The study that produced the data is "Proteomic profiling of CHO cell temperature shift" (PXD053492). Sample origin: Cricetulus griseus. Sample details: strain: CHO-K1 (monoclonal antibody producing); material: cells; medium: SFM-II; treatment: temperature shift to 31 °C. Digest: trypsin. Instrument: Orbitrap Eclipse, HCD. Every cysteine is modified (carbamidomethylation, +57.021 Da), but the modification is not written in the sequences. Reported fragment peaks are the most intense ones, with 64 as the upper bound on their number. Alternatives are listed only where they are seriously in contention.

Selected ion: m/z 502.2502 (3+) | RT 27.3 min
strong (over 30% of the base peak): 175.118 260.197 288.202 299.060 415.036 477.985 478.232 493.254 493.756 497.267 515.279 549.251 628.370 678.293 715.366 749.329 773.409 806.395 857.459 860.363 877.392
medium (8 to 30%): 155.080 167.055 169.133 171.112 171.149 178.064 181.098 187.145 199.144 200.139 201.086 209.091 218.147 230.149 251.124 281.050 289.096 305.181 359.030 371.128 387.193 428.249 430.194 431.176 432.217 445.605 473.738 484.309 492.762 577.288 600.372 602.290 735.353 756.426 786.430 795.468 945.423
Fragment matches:
mz,ion
218.147,y2 +AK
305.181,y3 +S
549.251,y5 +DE
678.293,y6 +E
749.329,y7 +A
877.392,y8 +Q
200.139,b2 +KA
428.249,b4 +VE
515.279,b5 +S
628.370,b6 +I
756.426,b7 +Q
860.363,y8-NH3
430.194,y8-H2O++
497.267,b5-H2O
600.372,a6
Peptide: KAVESIQAEDESAK (99%)
Modified residues: none
Monoisotopic mass: 1503.7417 Da
Precursor mass error: -8.6 ppm
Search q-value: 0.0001
Protein match: E3 ubiquitin-protein transferase MAEA (Maea, A0A8C2LAA9)
Position in protein: 84-97
Taxon: Cricetulus griseus
Precursor neutral mass: 1503.729 Da